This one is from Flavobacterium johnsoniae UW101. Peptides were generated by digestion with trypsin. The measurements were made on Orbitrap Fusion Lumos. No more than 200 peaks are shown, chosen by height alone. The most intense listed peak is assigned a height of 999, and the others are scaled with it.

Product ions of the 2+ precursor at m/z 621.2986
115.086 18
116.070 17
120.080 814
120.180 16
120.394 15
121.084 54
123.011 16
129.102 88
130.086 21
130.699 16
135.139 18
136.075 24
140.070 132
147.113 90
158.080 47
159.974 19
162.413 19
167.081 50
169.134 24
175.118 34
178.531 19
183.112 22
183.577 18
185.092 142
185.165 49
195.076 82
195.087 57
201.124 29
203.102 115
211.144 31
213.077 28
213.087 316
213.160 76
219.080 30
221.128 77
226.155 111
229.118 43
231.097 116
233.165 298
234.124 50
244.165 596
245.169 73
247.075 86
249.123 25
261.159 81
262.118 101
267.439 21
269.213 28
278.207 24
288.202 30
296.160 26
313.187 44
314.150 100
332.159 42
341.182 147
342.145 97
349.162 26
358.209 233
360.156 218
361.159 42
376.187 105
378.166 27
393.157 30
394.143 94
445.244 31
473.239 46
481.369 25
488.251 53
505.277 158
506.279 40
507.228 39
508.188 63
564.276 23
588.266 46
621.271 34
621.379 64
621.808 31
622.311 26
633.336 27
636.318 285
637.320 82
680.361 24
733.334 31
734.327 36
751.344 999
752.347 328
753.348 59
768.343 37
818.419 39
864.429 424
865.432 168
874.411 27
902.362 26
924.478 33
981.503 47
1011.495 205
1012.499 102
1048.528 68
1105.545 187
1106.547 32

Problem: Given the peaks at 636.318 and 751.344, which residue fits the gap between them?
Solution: Spacing 115.026 -> aspartate (D), residue mass 115.027.

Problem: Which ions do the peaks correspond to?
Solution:
y1 147.113
y2 244.165
y3 358.209
y4 505.277
y5 636.318
y6 751.344
y7 864.429
y8 1011.495
b2 231.097
b3 378.166
y1-H2O 129.102
y1-NH3 130.086
y2-H2O 226.155
y3-NH3 341.182
y4-NH3 488.251
y6-H2O 733.334
b2-H2O 213.087
b3-H2O 360.156
b4-H2O 473.239
b5-H2O 588.266
a2 203.102
int(ID-CO) 201.124
int(DM-CO) 219.080
int(TF-CO) 221.128
int(ID) 229.118
int(FI-CO) 233.165
int(FN-CO) 234.124
int(DM) 247.075
int(TF) 249.123
int(FI) 261.159
int(FN) 262.118
int(FID) 376.187
int(MFN) 393.157
int(DMF) 394.143
int(FIDM) 507.228
int(DMFN) 508.188
F immonium 120.080
F immonium M+1 121.084
y2 M+1 245.169
b3-H2O M+1 361.159
y4 M+1 506.279
y5 M+1 637.320
y6 M+1 752.347
y6 M+2 753.348
y7 M+1 865.432
y8 M+1 1012.499

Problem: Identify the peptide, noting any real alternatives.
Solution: ETFIDMFNPK
Confidence: confident, 99%
Lower-ranked matches: none

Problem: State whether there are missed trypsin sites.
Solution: Missed sites: 0.

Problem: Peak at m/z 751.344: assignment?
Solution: m/z 751.344 is y6: the last 6 residues (DMFNPK), charge 1+.